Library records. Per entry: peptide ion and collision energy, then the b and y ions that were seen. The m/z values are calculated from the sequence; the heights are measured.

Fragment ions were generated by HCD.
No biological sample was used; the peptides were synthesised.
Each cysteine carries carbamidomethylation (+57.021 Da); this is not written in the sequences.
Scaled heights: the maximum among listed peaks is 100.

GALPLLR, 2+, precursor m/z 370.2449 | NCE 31
- 129.066 | 5 "b2"
- 175.119 | 29 "y1"
- 242.150 | 2 "b3"
- 249.674 | 33 "y4(2+)"
- 288.203 | 12 "y2"
- 401.287 | 22 "y3"
- 498.340 | 100 "y4"
- 611.424 | 7 "y5"

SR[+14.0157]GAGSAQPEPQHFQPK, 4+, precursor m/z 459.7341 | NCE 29
- 147.113 | 2 "y1"
- 244.166 | 35 "y2"
- 265.638 | 2 "b6(2+)"
- 301.156 | 13 "b7(2+)"
- 328.679 | 2 "y5(2+)"
- 365.186 | 2 "b8(2+)"
- 369.858 | 24 "y9(3+)"
- 372.224 | 3 "y3"
- 386.215 | 5 "b4"
- 441.235 | 100 "y7(2+)"
- 443.236 | 17 "b5"
- 505.756 | 2 "y8(2+)"
- 519.293 | 10 "y4"
- 530.268 | 60 "b6"
- 554.283 | 92 "y9(2+)"
- 601.305 | 71 "b7"
- 656.352 | 23 "y5"
- 729.364 | 13 "b8"
- 784.410 | 7 "y6"
- 881.463 | 82 "y7"
- 1010.505 | 4 "y8"

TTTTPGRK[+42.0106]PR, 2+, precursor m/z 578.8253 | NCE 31
- 203.103 | 100 "b2"
- 272.172 | 15 "y2"
- 376.730 | 64 "y6(2+)"
- 405.198 | 13 "b4"
- 427.254 | 34 "y7(2+)"
- 442.277 | 19 "y3"
- 477.778 | 52 "y8(2+)"
- 528.301 | 11 "y9(2+)"
- 715.373 | 18 "b7"
- 752.453 | 47 "y6"
- 982.532 | 14 "b9"

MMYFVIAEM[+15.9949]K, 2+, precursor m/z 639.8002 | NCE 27
- 147.113 | 5 "y1"
- 263.088 | 81 "b2"
- 294.148 | 16 "y2"
- 423.191 | 12 "y3"
- 426.152 | 40 "b3"
- 494.228 | 38 "y4"
- 508.760 | 8 "y8(2+)"
- 573.220 | 11 "b4"
- 574.280 | 2 "y9(2+)"
- 607.312 | 58 "y5"
- 672.288 | 7 "b5"
- 706.380 | 63 "y6"
- 785.372 | 3 "b6"
- 853.449 | 68 "y7"
- 1016.512 | 100 "y8"
- 1147.553 | 20 "y9"

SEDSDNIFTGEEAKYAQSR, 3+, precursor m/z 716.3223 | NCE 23
- 217.082 | 36 "b2"
- 332.109 | 12 "b3"
- 419.141 | 4 "b4"
- 476.746 | 1 "y8(2+)"
- 534.168 | 4 "b5"
- 569.778 | 9 "y10(2+)"
- 620.302 | 11 "y11(2+)"
- 624.310 | 3 "y5"
- 648.211 | 2 "b6"
- 693.836 | 58 "y12(2+)"
- 750.378 | 14 "y13(2+)"
- 761.295 | 6 "b7"
- 807.400 | 18 "y14(2+)"
- 864.913 | 16 "y15(2+)"
- 908.429 | 28 "y16(2+)"
- 965.943 | 100 "y17(2+)"
- 1030.464 | 1 "y18(2+)"

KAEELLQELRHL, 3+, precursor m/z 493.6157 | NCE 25
- 132.102 | 11 "y1"
- 200.139 | 4 "b2"
- 269.161 | 9 "y2"
- 269.677 | 11 "y4(2+)"
- 329.182 | 4 "b3"
- 334.198 | 9 "y5(2+)"
- 342.700 | 7 "b6(2+)"
- 398.227 | 21 "y6(2+)"
- 406.729 | 5 "b7(2+)"
- 425.262 | 12 "y3"
- 454.769 | 11 "y7(2+)"
- 458.225 | 7 "b4"
- 471.251 | 4 "b8(2+)"
- 511.311 | 9 "y8(2+)"
- 538.346 | 27 "y4"
- 571.309 | 52 "b5"
- 575.833 | 11 "y9(2+)"
- 605.843 | 14 "b10(2+)"
- 640.354 | 38 "y10(2+)"
- 667.389 | 57 "y5"
- 674.373 | 39 "b11(2+)"
- 675.872 | 100 "y11(2+)"
- 684.393 | 34 "b6"
- 795.447 | 32 "y6"
- 812.451 | 5 "b7"
- 908.531 | 5 "y7"
- 941.494 | 5 "b8"

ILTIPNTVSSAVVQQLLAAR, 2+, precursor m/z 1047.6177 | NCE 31
- 175.119 | 7 "y1"
- 227.175 | 41 "b2"
- 246.156 | 5 "y2"
- 317.193 | 10 "y3"
- 328.223 | 71 "b3"
- 430.277 | 7 "y4"
- 441.307 | 3 "b4"
- 543.361 | 4 "y5"
- 671.420 | 6 "y6"
- 799.478 | 15 "y7"
- 827.468 | 15 "y16(2+)"
- 884.010 | 2 "y17(2+)"
- 898.547 | 21 "y8"
- 997.615 | 16 "y9"
- 1068.652 | 13 "y10"
- 1155.684 | 18 "y11"
- 1242.716 | 52 "y12"
- 1341.785 | 15 "y13"
- 1442.833 | 10 "y14"
- 1556.875 | 5 "y15"
- 1653.928 | 100 "y16"
- 1868.060 | 2 "y18"

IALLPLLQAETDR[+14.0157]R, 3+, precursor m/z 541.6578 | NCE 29
- 175.119 | 1 "y1"
- 185.128 | 18 "b2"
- 298.213 | 16 "b3"
- 345.236 | 6 "y2"
- 411.297 | 2 "b4"
- 501.770 | 2 "y8(2+)"
- 558.312 | 2 "y9(2+)"
- 606.838 | 100 "y10(2+)"
- 663.380 | 25 "y11(2+)"
- 719.922 | 67 "y12(2+)"
- 755.441 | 39 "y13(2+)"

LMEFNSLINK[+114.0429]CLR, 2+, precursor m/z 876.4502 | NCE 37
- 175.119 | 32 "y1"
- 245.132 | 53 "b2"
- 288.203 | 10 "y2"
- 374.174 | 28 "b3"
- 448.234 | 22 "y3"
- 690.372 | 22 "y4"
- 804.414 | 99 "y5"
- 917.499 | 100 "y6"
- 1030.583 | 53 "y7"
- 1117.615 | 77 "y8"
- 1231.658 | 74 "y9"
- 1378.726 | 39 "y10"
- 1507.769 | 26 "y11"

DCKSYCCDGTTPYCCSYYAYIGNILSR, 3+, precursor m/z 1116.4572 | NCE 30
- 175.119 | 13 "y1"
- 262.151 | 15 "y2"
- 276.065 | 10 "b2"
- 375.235 | 24 "y3"
- 404.160 | 3 "b3"
- 488.319 | 7 "y4"
- 491.192 | 10 "b4"
- 602.362 | 10 "y5"
- 654.255 | 8 "b5"
- 659.383 | 100 "y6"
- 772.468 | 57 "y7"
- 814.286 | 11 "b6"
- 935.531 | 84 "y8"
- 1000.456 | 12 "y16(2+)"
- 1006.568 | 92 "y9"
- 1089.343 | 10 "b8"
- 1146.365 | 2 "b9"
- 1169.631 | 81 "y10"
- 1247.413 | 4 "b10"
- 1332.695 | 17 "y11"
- 1348.460 | 16 "b11"
- 1419.727 | 22 "y12"
- 1579.757 | 14 "y13"
- 1739.788 | 3 "y14"

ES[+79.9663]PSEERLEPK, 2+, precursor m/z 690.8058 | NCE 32
- 147.113 | 9 "y1"
- 244.166 | 100 "y2"
- 297.048 | 2 "b2"
- 486.292 | 2 "y4"
- 494.259 | 2 "y8(2+)"
- 542.785 | 38 "y9(2+)"
- 771.436 | 9 "y6"
- 900.479 | 7 "y7"
- 987.511 | 12 "y8"
- 1084.563 | 6 "y9"
- 1137.446 | 5 "b9"

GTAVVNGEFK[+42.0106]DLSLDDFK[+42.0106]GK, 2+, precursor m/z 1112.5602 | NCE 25
- 147.113 | 3 "y1"
- 204.134 | 44 "y2"
- 230.114 | 16 "b3"
- 329.182 | 80 "b4"
- 374.240 | 29 "y3"
- 428.250 | 35 "b5"
- 521.308 | 26 "y4"
- 542.293 | 13 "b6"
- 599.315 | 9 "b7"
- 636.335 | 25 "y5"
- 728.357 | 12 "b8"
- 748.885 | 4 "y12(2+)"
- 751.362 | 44 "y6"
- 841.917 | 3 "y14(2+)"
- 864.446 | 38 "y7"
- 875.426 | 10 "b9"
- 898.939 | 31 "y15(2+)"
- 948.473 | 39 "y16(2+)"
- 951.478 | 100 "y8"
- 998.007 | 12 "y17(2+)"
- 1033.526 | 9 "y18(2+)"
- 1045.531 | 17 "b10"
- 1064.562 | 46 "y9"
- 1160.558 | 14 "b11"
- 1179.589 | 92 "y10"
- 1273.642 | 12 "b12"
- 1349.695 | 62 "y11"
- 1360.674 | 7 "b13"
- 1496.763 | 75 "y12"
- 1625.806 | 15 "y13"
- 1682.827 | 48 "y14"
- 1796.870 | 51 "y15"
- 1895.938 | 20 "y16"

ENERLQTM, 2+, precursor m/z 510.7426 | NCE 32
- 150.058 | 100 "y1"
- 244.093 | 10 "b2"
- 251.106 | 86 "y2"
- 529.237 | 22 "b4"
- 642.321 | 29 "b5"
- 648.350 | 17 "y5"
- 770.379 | 76 "b6"
- 777.392 | 31 "y6"
- 871.427 | 21 "b7"
- 891.435 | 13 "y7"